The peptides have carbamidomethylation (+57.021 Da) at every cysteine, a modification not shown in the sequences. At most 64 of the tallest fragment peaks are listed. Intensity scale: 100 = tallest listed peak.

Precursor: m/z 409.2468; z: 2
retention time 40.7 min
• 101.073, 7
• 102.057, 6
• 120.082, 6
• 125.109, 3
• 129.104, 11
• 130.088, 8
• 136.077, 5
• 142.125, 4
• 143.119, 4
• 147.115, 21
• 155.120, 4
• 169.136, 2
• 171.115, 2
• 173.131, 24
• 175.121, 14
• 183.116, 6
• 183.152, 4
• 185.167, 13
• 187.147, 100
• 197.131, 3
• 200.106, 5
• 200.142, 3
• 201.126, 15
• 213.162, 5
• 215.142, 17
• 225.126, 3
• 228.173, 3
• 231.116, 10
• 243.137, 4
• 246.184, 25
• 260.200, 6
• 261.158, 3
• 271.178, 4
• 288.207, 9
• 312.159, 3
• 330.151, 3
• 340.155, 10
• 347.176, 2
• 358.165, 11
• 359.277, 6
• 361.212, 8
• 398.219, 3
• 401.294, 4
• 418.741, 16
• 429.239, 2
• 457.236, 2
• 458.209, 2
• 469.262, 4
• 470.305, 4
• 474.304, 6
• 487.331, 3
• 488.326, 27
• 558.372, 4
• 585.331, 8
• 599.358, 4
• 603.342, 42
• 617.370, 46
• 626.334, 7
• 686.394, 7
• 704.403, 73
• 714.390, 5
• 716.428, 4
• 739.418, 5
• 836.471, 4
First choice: LSESLLR
Certainty: very likely, 90%
Error: +10.4 ppm
Share of listed intensity explained: 36%
Backbone bonds with an ion: 6 of 6
Order not fixed by the main ion series: none
Annotated peaks: 704.403 y_6; 617.370 y_5; 488.326 y_4; 173.131 a_2; 201.126 b_2; 175.121 y_1; 288.207 y_2; 686.394 y_6-H2O; 183.116 b_2-H2O; 102.057 imm E; 401.294 y_3; 599.358 y_5-H2O; 271.178 y_2-NH3; 312.159 b_3-H2O

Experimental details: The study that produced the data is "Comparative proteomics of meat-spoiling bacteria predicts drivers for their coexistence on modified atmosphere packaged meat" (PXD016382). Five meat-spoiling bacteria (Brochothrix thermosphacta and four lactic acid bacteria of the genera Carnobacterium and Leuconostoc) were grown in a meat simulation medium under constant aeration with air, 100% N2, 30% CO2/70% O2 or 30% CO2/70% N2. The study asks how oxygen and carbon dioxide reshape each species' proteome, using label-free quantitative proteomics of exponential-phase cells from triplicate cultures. The protease used was trypsin. How were the spectra acquired? On Q Exactive HF-X, using HCD.